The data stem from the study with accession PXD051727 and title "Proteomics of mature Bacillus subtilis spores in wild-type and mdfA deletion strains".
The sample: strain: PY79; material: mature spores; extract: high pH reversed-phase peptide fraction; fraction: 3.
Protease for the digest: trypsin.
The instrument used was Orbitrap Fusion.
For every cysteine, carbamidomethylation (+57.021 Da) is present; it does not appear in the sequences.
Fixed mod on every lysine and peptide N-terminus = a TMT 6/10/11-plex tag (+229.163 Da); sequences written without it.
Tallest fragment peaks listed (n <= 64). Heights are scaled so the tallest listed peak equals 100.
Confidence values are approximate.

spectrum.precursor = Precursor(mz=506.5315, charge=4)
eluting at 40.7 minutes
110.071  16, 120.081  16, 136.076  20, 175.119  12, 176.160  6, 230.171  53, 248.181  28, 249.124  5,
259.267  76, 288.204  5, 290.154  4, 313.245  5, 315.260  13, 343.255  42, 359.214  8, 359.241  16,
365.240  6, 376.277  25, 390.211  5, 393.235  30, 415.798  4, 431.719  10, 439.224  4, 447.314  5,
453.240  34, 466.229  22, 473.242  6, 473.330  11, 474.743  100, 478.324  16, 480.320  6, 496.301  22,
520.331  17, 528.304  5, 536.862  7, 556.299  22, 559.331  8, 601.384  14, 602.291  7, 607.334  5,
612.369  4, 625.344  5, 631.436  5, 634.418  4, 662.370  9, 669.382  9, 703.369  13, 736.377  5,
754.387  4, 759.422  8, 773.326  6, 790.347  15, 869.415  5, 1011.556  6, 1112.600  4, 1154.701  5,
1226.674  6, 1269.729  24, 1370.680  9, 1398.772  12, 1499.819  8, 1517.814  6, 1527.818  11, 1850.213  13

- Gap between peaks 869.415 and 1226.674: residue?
  They sit 357.259 apart, and that matches lysine (K) with a TMT 6/10/11-plex tag (residue mass 357.258).

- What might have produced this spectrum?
  YIYQKDEEHALR (very strong, 98%)

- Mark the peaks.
  Imm-H 110.071
Imm-Y 136.076
y1 175.119
cleaved tag 230.171
y2 288.204
y3 359.241
a1 365.240
b1 393.235
a2 478.324
y4 496.301
y5-H2O 607.334
y5 625.344
b3 669.382
y6-H2O 736.377
y6 754.387
y7 869.415
b5 1154.701
y8 1226.674
b6 1269.729
b7 1398.772
a8 1499.819
b8 1527.818

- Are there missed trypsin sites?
  Missed cleavages: 1; C-terminal to K5.